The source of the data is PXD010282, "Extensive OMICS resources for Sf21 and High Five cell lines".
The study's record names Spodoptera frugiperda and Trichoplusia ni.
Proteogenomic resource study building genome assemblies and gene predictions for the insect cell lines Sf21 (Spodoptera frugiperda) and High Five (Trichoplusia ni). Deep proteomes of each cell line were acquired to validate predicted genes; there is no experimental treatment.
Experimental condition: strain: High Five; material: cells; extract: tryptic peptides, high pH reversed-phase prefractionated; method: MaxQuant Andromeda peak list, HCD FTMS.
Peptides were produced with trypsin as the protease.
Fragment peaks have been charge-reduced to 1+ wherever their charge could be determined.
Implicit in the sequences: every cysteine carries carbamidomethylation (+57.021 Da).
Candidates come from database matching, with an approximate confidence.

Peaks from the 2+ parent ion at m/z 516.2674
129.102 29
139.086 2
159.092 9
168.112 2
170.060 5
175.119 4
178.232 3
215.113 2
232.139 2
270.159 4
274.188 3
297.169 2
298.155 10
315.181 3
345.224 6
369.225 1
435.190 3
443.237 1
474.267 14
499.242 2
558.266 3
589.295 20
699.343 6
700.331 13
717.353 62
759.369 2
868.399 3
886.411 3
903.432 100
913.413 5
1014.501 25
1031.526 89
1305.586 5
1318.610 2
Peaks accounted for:
* 159.092 = W immonium
* 175.119 = y1
* 215.113 = y2-NH3
* 232.139 = y2
* 297.169 = b2-H2O
* 298.155 = b2-NH3
* 315.181 = b2
* 345.224 = y3
* 443.237 = b3
* 474.267 = y4
* 558.266 = b4
* 589.295 = y5
* 699.343 = y6-H2O
* 700.331 = y6-NH3
* 717.353 = y6
* 886.411 = y7-NH3
* 903.432 = y7
* 1031.526 = precursor
Peptide candidates:
1. KWQDELGR, probability 99%
PTMs: none
Precursor mass error: +0.6 ppm
Residues the ladder does not order: none